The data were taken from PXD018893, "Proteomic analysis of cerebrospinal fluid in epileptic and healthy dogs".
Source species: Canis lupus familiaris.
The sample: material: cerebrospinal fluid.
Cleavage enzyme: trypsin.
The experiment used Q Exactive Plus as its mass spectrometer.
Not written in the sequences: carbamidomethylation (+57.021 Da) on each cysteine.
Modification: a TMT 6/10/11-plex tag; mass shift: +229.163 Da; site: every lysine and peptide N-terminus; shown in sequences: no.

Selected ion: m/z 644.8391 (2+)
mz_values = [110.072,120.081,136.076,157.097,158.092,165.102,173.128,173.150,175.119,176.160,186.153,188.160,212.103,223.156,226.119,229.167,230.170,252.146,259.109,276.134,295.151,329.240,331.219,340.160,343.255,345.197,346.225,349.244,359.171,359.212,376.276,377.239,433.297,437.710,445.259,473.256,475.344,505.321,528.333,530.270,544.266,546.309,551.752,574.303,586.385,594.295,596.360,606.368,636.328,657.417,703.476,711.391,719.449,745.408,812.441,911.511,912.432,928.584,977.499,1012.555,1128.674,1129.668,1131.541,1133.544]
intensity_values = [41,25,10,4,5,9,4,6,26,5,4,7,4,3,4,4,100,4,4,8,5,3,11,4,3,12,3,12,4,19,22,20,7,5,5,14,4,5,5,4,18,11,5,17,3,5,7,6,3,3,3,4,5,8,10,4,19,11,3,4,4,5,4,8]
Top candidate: FPVGDTMHR
Est. probability: 95%
Runners-up: -
Calculated mass: 1287.6597 Da | Share of listed intensity explained: 47% | From protein: Inter-alpha-trypsin inhibitor heavy chain 4 (ITIH4, A0A8C0M760) | Residues whose order the peaks leave open: P2-D5, T6-M7
Fragment annotation: 175.119 y1; 544.266 y4; 912.432 y8; 377.239 b1; 745.408 b5; 977.499 b7; 158.092 y1-NH3; 295.151 y2-NH3; 349.244 a1; 636.328 prec-NH3^2+; 110.072 imm(H); 120.081 imm(F); 230.170 whole tag